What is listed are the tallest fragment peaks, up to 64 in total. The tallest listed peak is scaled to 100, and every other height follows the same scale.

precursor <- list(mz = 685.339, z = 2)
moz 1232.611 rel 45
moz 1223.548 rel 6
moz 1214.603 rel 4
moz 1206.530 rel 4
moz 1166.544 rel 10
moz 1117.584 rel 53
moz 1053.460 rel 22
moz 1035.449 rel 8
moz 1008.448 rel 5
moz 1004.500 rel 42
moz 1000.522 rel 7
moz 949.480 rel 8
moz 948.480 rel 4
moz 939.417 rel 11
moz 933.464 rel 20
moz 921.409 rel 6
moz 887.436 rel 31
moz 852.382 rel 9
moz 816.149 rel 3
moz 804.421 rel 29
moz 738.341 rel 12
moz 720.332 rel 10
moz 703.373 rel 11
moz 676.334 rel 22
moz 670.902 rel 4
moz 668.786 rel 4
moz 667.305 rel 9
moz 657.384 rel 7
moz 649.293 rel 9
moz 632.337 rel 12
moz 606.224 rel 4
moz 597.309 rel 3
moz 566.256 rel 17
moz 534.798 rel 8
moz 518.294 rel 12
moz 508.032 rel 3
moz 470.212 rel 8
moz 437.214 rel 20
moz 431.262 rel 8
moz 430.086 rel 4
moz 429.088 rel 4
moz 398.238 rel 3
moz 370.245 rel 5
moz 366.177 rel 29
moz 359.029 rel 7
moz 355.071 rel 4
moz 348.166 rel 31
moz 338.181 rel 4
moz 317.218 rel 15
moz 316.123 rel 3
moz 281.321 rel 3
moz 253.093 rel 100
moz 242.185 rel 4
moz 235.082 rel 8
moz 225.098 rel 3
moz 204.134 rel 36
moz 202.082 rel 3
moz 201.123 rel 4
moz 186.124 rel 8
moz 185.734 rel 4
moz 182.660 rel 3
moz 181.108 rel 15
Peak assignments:
186.124 → y2-H2O
202.082 → int(NS)
204.134 → y2
225.098 → a2
235.082 → b2-H2O
253.093 → b2
316.123 → int(NSN)
317.218 → y3
338.181 → a3
348.166 → b3-H2O
366.177 → b3
431.262 → y4
437.214 → b4
470.212 → b9++
518.294 → y5
566.256 → b5
632.337 → y6
649.293 → b6-H2O
667.305 → b6
676.334 → parent-H2O++
703.373 → y7
720.332 → b7-H2O
738.341 → b7
804.421 → y8
852.382 → b8
921.409 → b9-H2O
933.464 → y9
939.417 → b9
1004.500 → y10
1035.449 → b10-H2O
1053.460 → b10
1117.584 → y11
1166.544 → b11
1206.530 → b12-NH3
1214.603 → y12-H2O
1232.611 → y12
Best match: HDLAETANSNLGK
Match probability: 99%
Formula: C56H92N18O22
Monoisotopic mass: 1368.6634 Da
Source protein: Peroxisomal membrane protein PEX14 (CTHT_0004920, G0RY02)
Residues: 219-231
Species: Chaetomium thermophilum
Precursor neutral mass: 1368.663 Da
Order taken from the database: G12-K13

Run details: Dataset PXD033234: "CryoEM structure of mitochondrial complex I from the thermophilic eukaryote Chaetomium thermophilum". Sampled organism(s): Thermochaetoides thermophila. Conditions of this sample: material: purified mitochondrial complex I. Enzymatic digestion was performed using trypsin. Data were collected with HCD fragmentation on Orbitrap Fusion Lumos.